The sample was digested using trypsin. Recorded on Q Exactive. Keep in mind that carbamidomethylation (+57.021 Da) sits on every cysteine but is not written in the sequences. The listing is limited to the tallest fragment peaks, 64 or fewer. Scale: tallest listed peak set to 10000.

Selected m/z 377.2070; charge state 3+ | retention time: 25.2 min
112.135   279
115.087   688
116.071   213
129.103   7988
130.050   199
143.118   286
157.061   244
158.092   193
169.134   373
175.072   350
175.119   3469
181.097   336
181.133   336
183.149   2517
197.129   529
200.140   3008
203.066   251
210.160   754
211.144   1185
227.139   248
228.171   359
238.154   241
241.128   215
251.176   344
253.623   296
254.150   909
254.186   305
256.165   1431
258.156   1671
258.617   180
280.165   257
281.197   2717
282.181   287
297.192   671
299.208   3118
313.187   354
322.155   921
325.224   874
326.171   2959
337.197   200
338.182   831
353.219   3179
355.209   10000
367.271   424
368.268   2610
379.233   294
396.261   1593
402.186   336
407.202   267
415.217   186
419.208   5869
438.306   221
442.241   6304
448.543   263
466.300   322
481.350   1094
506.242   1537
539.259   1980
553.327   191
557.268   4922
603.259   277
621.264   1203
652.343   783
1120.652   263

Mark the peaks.
y(3)-64 355.21, y(4)-64 442.24, y(3) 419.21, y(5)-64 557.27, y(1) 175.12, b(3) 299.21, b(2) 200.14, PLD internal 326.17, b(3)-18 281.20, a(4) 368.27, y(2)-64 258.16, b(4) 396.26, y(4) 506.24, y(5) 621.26, y(2) 322.16, KVP internal 325.22, y(3)-17 402.19, y(4)^2 253.62, b(4)-17 379.23, b(3)-17 282.18, y(5)-18 603.26, y(7)-18^2 407.20, KVPL internal 438.31, y(1)-17 158.09

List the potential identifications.
AKVPLDSPM[+15.9949]R
P(correct): 99%
Next best: nothing close

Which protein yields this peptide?
Serine/threonine protein kinase (HMPREF9195_01334, A0AA87NMB4, Treponema medium), residues 35 to 44.

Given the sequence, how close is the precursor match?
The calculated value is m/z 377.2060, and the resulting error is +2.7 ppm.